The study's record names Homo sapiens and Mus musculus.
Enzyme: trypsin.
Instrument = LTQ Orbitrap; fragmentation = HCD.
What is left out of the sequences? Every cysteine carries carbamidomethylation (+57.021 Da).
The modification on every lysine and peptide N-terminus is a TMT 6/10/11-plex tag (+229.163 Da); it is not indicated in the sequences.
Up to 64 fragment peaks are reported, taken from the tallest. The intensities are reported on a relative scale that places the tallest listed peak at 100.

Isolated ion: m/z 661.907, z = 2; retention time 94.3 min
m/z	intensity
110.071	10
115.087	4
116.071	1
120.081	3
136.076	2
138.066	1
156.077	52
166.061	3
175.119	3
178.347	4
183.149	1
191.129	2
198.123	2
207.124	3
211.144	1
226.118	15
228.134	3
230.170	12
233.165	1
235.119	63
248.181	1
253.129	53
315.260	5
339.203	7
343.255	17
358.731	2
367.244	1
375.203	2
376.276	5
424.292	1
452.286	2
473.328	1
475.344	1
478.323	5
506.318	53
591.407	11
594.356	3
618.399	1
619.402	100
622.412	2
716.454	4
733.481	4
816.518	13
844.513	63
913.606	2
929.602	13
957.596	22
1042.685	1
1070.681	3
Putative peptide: LYLPQLIPH (confidence 99%)
Chemical formula: C62[13C]4H104N13[15N]O14
Theoretical neutral mass: 1321.7961 Da
Bond coverage: 8 of 8
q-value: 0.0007
Precursor neutral mass: 1321.799 Da
Peptide ends: one end was not made by the enzyme
Ions assigned: b3 at 619.402, b5 at 844.513, y2-H2O at 235.119, y2 at 253.129, b2 at 506.318, y1 at 156.077, b6 at 957.596, b1 at 343.255, int PQ at 226.118, a5 at 816.518, a6 at 929.602, intact tag at 230.170, a3 at 591.407, immonium H at 110.071, int LPQ at 339.203, a1 at 315.260, a2 at 478.323, b4 at 716.454, b7 at 1070.681, int LPQL at 452.286, immonium Y at 136.076, int PQ-CO at 198.123, y1-H2O at 138.066, a7 at 1042.685, int LP at 211.144, int LP-CO at 183.149